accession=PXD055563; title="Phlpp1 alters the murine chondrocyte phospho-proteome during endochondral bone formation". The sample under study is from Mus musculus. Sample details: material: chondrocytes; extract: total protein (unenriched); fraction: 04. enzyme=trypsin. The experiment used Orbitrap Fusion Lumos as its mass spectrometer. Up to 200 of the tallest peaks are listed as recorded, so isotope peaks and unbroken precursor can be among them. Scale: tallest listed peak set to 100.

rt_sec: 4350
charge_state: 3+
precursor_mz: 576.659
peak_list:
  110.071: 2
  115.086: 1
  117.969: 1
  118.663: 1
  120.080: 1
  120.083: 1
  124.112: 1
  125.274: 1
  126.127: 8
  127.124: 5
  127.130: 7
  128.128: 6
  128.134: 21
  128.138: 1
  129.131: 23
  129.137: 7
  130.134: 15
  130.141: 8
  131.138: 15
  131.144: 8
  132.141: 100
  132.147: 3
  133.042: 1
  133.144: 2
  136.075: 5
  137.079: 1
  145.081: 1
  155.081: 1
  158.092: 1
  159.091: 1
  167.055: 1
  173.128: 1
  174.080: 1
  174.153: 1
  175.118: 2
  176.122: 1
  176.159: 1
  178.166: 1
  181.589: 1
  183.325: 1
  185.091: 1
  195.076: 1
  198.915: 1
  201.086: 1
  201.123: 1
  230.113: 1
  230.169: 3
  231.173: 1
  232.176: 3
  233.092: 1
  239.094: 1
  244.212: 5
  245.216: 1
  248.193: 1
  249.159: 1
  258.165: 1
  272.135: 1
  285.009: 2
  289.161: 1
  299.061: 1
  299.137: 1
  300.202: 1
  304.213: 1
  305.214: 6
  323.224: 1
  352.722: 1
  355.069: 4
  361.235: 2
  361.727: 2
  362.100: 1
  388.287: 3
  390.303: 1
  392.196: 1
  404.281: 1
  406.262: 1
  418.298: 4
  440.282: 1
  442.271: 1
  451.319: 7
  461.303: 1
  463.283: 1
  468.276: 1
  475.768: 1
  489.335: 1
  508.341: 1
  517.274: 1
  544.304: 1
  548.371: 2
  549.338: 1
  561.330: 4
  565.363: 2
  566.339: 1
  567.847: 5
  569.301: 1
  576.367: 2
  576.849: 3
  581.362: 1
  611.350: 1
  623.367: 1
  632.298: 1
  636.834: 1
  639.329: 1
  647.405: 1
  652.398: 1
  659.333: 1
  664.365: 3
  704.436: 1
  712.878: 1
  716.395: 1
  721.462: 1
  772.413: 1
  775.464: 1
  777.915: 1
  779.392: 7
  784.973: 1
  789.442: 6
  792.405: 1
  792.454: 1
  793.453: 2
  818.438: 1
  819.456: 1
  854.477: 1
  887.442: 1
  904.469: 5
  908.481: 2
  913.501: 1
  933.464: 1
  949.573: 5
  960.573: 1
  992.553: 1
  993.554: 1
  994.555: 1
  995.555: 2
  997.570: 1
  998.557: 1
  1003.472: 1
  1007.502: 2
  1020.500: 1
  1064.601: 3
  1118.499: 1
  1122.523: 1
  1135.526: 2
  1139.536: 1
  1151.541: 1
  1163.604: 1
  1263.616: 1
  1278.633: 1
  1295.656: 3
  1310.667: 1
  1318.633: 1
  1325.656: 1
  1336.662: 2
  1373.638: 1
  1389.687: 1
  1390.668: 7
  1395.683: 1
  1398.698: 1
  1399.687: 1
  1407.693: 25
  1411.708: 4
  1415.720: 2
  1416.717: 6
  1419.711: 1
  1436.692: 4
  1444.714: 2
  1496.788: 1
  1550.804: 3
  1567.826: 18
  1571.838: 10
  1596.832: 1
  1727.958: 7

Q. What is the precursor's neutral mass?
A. Applying (m/z − 1.00728) × 3 yields 1726.955 Da.

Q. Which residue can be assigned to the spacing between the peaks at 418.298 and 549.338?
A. The interval measures 131.040 and matches methionine (M), residue mass 131.040.

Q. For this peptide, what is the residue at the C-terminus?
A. Lysine (K).

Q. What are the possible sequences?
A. [TMTpro]-LMDDLDRNK[TMTpro]
Match probability: 99%

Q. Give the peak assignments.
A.
reporter ion: 126.13
reporter ion: 127.12
reporter ion: 127.13
reporter ion: 128.13
reporter ion: 128.13
reporter ion: 128.14
reporter ion: 129.13
reporter ion: 129.14
reporter ion: 130.13
reporter ion: 130.14
reporter ion: 131.14
reporter ion: 131.14
reporter ion: 132.14
reporter ion: 132.15
reporter ion: 133.14
intact tag: 305.21
y3-NH3(2+): 352.72
y3(2+): 361.24
a1: 390.30
b1: 418.30
y1: 451.32
b2: 549.34
y2: 565.36
b8(2+): 639.33
b3: 664.37
y3-NH3: 704.44
y3: 721.46
b4: 779.39
y4-NH3: 819.46
y5: 949.57
b6: 1007.50
y6: 1064.60
b7: 1163.60
y8: 1310.67
precursor: 1727.96

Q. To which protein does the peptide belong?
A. Protein S100-A6 (S100a6, P14069), residues 56 to 64.

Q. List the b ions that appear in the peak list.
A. b1, b2, b3, b4, b6, b7 and b8.

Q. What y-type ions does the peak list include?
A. y1, y2, y3, y5, y6 and y8.